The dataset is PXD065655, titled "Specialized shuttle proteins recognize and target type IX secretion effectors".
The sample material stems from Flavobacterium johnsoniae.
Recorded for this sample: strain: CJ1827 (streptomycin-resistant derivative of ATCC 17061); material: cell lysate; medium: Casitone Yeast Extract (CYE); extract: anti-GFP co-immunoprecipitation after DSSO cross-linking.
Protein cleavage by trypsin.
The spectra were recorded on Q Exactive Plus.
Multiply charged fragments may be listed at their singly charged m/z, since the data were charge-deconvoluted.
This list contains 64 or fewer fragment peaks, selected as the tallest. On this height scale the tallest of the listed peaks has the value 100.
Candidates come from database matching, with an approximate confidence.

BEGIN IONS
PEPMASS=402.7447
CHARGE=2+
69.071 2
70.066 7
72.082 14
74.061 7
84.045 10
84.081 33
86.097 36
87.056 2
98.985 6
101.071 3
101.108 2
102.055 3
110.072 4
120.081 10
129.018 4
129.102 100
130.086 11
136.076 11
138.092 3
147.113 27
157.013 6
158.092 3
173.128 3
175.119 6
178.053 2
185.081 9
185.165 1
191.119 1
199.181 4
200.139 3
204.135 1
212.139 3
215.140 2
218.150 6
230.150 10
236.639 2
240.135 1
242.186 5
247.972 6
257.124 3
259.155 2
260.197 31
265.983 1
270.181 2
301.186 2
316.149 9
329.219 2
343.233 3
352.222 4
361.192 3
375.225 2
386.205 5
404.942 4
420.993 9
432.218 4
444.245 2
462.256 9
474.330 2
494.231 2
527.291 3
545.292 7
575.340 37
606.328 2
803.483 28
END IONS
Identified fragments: 147.11 [y1], 260.20 [y2], 375.23 [y3], 462.26 [y4], 575.34 [y5], 352.22 [y6(2+)], 230.15 [b2], 343.23 [b3], 545.29 [b5], 129.10 [y1-H2O], 130.09 [y1-NH3], 242.19 [y2-H2O], 444.25 [y4-H2O], 212.14 [b2-H2O], 74.06 [a1], 316.15 [int LSD], 329.22 [int KLS], 84.08 [immonium K-NH3], 86.10 [immonium L/I], 101.11 [immonium K]
Peptide call: TKLSDLK
Confidence: 90%
Modifications: none; Formula: C35H65N9O12; Error: -0.5 ppm; Stretches of unproven order: none